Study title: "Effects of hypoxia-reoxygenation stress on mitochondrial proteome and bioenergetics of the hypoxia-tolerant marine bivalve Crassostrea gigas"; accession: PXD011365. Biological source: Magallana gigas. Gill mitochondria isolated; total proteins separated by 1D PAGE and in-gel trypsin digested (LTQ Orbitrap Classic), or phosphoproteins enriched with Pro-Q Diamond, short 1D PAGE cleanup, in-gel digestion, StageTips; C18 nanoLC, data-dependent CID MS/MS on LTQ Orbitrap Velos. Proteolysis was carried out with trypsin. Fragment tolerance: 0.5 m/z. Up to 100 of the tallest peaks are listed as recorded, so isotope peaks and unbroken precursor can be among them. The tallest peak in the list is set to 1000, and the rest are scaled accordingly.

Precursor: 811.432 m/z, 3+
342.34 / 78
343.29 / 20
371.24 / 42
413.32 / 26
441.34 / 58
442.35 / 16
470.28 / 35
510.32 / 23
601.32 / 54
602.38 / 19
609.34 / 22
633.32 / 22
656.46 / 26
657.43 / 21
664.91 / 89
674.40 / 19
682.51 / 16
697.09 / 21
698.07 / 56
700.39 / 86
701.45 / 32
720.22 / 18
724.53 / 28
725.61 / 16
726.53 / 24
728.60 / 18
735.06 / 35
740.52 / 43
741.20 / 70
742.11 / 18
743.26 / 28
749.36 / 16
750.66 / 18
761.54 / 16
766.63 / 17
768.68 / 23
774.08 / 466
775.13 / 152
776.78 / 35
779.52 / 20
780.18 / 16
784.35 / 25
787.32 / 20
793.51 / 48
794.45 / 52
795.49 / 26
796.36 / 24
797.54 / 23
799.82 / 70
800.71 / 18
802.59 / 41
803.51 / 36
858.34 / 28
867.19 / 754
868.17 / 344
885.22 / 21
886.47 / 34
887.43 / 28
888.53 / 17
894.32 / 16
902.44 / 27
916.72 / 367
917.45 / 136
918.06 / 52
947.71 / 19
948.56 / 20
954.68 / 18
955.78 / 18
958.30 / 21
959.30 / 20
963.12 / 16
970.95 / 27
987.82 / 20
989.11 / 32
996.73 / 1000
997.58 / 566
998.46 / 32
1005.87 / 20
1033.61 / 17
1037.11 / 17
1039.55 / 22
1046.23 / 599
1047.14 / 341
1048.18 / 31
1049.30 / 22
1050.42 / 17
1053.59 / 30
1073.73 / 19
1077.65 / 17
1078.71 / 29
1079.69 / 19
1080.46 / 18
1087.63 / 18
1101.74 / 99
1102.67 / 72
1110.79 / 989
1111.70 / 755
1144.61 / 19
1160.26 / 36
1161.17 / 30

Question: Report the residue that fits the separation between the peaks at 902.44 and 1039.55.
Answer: Peak-to-peak difference 137.11; matches histidine (H), residue mass 137.06.

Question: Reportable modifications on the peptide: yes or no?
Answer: Yes; carbamidomethylation on C5 and carbamidomethylation on C20.

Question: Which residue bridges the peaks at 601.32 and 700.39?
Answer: The spacing of 99.07 matches valine (V), whose residue mass is 99.07.

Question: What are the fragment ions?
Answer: 902.44 is y8, 1039.55 is y9 +H, 633.32 is y11^2+ +LL, 867.19 is y15^2+, 916.72 is y16^2+ +V, 996.73 is y17^2+ +C(cam), 664.91 is y17^3+, 1046.23 is y18^2+ +V, 1110.79 is y19^2+ +E, 1160.26 is y20^2+ +V, 342.34 is b3 +IVE, 441.34 is b4 +V, 601.32 is b5 +C(cam), 700.39 is b6 +V, 886.47 is b7 +W, 1101.74 is y19-H2O^2+, 774.08 is y14^2+ or y20^3+, 442.35 is b4 M+1, 602.38 is b5 M+1, 701.45 is b6 M+1

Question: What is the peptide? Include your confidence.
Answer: IVEVC(cam)VWPALLLHDNGPLVC(cam)K (prob. 0.99)

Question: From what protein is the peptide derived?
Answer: Mitochondria-eating protein C-terminal domain-containing protein (CGI_10011344, K1Q868), residues 1301 to 1321 (not unique: other genes encoding it, 8).

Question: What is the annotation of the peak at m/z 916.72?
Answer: The signal at m/z 916.72 is annotated y16^2+: the last 16 residues (VWPALLLHDNGPLVCK), charge 2+.